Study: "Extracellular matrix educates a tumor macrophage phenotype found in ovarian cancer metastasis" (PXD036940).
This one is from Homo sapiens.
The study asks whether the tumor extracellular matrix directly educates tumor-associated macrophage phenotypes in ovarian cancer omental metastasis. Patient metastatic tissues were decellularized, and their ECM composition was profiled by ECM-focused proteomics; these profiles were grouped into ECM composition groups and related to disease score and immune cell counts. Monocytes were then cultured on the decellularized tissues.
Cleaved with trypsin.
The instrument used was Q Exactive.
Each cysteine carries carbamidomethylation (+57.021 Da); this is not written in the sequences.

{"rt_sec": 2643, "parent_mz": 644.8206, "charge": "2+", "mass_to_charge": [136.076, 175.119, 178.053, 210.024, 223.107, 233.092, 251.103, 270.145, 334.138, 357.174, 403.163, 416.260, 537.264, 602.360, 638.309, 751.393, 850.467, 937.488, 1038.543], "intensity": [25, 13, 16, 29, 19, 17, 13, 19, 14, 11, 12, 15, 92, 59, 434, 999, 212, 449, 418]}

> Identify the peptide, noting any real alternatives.
  YSTSVITSSSTR - 99%

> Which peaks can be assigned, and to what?
mz,ion
136.08,Imm-Y
175.12,y1
223.11,a2
233.09,b2-18
251.10,b2
334.14,b3-18
537.26,y5
638.31,y6
751.39,y7
850.47,y8
937.49,y9
1038.54,y10

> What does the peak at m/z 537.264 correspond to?
What appears at m/z 537.264 is y5, namely the last 5 residues (SSSTR), charge 1+.

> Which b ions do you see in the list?
b2.

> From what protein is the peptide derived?
Nidogen-1 (NID1, P14543), residues 576 to 587.